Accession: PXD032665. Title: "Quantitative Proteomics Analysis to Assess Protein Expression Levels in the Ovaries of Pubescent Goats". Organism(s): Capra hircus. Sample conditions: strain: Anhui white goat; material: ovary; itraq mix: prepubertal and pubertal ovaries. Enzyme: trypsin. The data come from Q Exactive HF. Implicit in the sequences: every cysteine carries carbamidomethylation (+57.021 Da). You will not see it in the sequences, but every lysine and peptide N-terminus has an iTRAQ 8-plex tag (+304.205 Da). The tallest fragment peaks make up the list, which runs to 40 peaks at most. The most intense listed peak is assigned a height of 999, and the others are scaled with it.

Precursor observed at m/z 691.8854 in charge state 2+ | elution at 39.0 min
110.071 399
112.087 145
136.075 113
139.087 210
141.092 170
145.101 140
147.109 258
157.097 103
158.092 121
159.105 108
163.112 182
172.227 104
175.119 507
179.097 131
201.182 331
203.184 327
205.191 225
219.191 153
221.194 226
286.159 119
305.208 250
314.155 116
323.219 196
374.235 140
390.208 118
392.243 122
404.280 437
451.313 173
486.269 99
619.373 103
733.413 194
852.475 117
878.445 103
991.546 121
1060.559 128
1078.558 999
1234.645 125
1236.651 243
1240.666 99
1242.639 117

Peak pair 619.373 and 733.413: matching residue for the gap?
That is a gap of 114.040, so it matches asparagine (N) (residue mass 114.043).

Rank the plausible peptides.
SLNNFISQR, 0.99

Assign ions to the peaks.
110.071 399 unassigned
112.087 145 immonium R-NH3
136.075 113 unassigned
139.087 210 unassigned
141.092 170 unassigned
145.101 140 unassigned
147.109 258 unassigned
157.097 103 unassigned
158.092 121 y1-NH3
159.105 108 unassigned
163.112 182 unassigned
172.227 104 unassigned
175.119 507 y1
179.097 131 unassigned
201.182 331 unassigned
203.184 327 unassigned
205.191 225 unassigned
219.191 153 unassigned
221.194 226 unassigned
286.159 119 unassigned
305.208 250 unassigned
314.155 116 unassigned
323.219 196 unassigned
374.235 140 unassigned
390.208 118 y3
392.243 122 b1
404.280 437 unassigned
451.313 173 unassigned
486.269 99 y4-NH3
619.373 103 b3
733.413 194 b4
852.475 117 unassigned
878.445 103 y7
991.546 121 y8
1060.559 128 unassigned
1078.558 999 unassigned
1234.645 125 unassigned
1236.651 243 unassigned
1240.666 99 unassigned
1242.639 117 unassigned